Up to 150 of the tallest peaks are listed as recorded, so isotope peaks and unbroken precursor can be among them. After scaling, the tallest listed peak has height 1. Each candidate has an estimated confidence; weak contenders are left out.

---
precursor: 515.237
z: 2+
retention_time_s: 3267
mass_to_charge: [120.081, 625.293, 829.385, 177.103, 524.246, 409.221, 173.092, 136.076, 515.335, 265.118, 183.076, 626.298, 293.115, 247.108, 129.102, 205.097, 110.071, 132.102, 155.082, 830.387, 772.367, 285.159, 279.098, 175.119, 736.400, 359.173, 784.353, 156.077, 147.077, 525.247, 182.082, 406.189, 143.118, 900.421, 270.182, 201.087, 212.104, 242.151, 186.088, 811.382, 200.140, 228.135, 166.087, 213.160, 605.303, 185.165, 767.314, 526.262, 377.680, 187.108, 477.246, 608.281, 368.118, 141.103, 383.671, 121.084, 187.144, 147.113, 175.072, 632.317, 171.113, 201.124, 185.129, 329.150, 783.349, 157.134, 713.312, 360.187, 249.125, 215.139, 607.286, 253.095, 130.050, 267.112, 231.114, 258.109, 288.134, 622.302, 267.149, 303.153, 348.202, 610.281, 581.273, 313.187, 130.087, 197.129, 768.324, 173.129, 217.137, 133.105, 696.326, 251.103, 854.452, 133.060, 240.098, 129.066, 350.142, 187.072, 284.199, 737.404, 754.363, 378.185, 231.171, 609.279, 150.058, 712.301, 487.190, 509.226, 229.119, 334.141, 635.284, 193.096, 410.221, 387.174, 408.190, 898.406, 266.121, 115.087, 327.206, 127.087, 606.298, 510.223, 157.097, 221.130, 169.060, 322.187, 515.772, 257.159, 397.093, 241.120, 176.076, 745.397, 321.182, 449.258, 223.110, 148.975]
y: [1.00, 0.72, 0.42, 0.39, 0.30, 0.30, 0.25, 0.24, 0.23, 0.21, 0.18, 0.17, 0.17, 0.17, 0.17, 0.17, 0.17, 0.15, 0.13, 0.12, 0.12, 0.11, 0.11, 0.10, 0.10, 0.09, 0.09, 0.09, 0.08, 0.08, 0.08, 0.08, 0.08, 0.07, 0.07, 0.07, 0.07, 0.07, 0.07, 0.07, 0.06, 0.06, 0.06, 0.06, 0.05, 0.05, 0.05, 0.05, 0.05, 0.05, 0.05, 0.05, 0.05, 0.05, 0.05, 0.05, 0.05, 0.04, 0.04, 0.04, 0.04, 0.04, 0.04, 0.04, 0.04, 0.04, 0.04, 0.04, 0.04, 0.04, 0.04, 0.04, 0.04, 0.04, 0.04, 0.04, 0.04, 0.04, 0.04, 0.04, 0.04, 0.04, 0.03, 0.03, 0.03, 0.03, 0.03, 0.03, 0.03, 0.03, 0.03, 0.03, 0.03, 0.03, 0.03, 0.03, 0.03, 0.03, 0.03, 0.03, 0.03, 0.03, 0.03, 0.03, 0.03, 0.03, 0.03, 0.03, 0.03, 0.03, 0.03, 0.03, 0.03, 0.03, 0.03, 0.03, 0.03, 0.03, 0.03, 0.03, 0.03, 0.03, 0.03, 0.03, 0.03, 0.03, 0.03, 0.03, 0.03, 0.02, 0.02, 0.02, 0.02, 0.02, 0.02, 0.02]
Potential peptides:
- EAGFTDSFR (prob. 99%)
PTMs: none | Calculated monoisotopic mass: 1028.4563 Da | Matched intensity: 47% | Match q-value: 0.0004 | Protein: DNA repair nuclease APEX1 (apex1, A0MTA1) | Taxon: Danio rerio | Cleavage: one end was not made by the enzyme | Stretches of unproven order: none
Interpreted peaks:
ion	m/z
imm(F)	120.081
imm(F) isotope	121.084
int AG	129.066
a2	173.092
y1	175.119
int GF-CO	177.103
b2-H2O	183.076
b2	201.087
int GF	205.097
int FT-CO	221.130
int FT-H2O	231.114
b3-H2O	240.098
int FT	249.125
b3	258.109
y2	322.187
y6-H2O²⁺	377.680
y6-H2O²⁺ isotope	378.185
y7-H2O²⁺	406.189
y3	409.221
y3 isotope	410.221
y4	524.246
y4 isotope	525.247
y5-H2O	607.286
y5	625.293
y5 isotope	626.298
y6	772.367
y7-H2O	811.382
y7	829.385
y7 isotope	830.387
y8	900.421

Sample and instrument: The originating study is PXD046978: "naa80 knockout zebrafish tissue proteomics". The sample under study is from Danio rerio. Recorded for this sample: material: gut; genotype: wild type. The peptides come from proteins digested with trypsin. Recorded with HCD fragmentation (instrument: Orbitrap Exploris 480).